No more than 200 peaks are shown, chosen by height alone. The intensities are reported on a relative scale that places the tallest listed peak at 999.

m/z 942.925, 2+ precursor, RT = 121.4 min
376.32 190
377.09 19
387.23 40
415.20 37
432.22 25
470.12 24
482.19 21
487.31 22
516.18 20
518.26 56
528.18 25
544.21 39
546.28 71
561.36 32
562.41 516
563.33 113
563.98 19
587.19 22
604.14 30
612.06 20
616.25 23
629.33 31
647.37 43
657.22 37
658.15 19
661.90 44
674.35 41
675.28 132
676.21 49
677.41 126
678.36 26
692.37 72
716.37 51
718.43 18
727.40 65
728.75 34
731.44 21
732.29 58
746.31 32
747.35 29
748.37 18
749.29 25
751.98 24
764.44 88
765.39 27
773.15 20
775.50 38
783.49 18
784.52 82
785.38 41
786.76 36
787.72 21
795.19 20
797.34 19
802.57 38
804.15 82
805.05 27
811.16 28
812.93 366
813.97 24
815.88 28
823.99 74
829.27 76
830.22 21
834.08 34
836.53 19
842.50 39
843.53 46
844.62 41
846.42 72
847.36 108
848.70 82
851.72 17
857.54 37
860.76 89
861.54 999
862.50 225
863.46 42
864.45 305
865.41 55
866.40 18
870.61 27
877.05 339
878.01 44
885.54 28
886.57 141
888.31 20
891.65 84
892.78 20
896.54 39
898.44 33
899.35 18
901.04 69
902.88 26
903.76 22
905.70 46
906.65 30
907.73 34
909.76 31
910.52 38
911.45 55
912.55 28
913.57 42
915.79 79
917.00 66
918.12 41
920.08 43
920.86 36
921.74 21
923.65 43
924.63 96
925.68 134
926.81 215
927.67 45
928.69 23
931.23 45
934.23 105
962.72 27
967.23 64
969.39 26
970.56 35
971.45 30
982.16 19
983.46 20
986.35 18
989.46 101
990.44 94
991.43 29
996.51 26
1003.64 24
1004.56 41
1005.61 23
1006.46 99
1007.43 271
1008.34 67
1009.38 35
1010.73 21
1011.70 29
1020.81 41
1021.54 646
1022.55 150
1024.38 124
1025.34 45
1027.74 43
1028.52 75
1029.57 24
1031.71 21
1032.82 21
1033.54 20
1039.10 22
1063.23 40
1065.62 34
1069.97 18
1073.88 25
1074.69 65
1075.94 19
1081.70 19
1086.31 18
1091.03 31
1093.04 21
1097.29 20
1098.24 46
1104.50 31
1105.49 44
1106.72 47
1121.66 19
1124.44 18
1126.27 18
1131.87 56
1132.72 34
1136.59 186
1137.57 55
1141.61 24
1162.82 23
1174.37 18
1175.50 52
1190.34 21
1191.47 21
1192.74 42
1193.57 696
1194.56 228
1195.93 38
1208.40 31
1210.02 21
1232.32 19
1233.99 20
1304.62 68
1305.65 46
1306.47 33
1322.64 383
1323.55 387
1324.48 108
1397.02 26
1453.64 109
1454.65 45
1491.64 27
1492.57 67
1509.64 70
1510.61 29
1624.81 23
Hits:
* LFGNMEGDC[Carbamidomethyl]PSDWK[TMT6plex] (near certain)
Calculated monoisotopic mass: 1883.8385 Da
Explained intensity: 58%
Neutral mass: 1883.835 Da
Annotation: 376.32 y1, 415.20 b4-NH3, 432.22 b4, 546.28 b5-NH3, 562.41 y2, 563.33 b5, 674.35 b6-H2O, 675.28 b6-NH3, 676.21 b6-NH3 M+1, 677.41 y3, 678.36 y3 M+1, 692.37 b6, 731.44 b7-H2O, 749.29 b7, 764.44 y4, 765.39 y4 M+1, 784.52 y11(2+), 812.93 y12(2+), 843.53 y5-H2O, 846.42 b8-H2O, 847.36 b8-NH3, 861.54 y5, 862.50 y5 M+1, 864.45 b8, 865.41 b8 M+1, 886.57 y13(2+), 934.23 precursor-H2O(2+), 1004.56 y6-NH3, 1005.61 y6-NH3 M+1, 1006.46 b9-H2O, 1007.43 b9-NH3, 1008.34 b9-NH3 M+1, 1021.54 y6, 1022.55 y6 M+1, 1024.38 b9, 1025.34 b9 M+1, 1104.50 b10-NH3, 1136.59 y7, 1137.57 y7 M+1, 1193.57 y8, 1194.56 y8 M+1, 1304.62 y9-H2O, 1322.64 y9, 1323.55 b12, 1324.48 b12 M+1, 1453.64 y10, 1454.65 y10 M+1, 1491.64 b13-H2O, 1492.57 b13-NH3, 1509.64 b13, 1510.61 b13 M+1, 1624.81 y12

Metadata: The sample was sourced from Homo sapiens. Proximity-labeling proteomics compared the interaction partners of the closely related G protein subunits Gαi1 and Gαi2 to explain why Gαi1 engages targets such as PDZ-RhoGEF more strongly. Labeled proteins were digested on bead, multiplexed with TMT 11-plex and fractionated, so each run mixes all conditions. Protease used: trypsin. How were the spectra acquired? On Orbitrap Fusion, using CID. The fragment scans are low resolution (about ±0.5 m/z).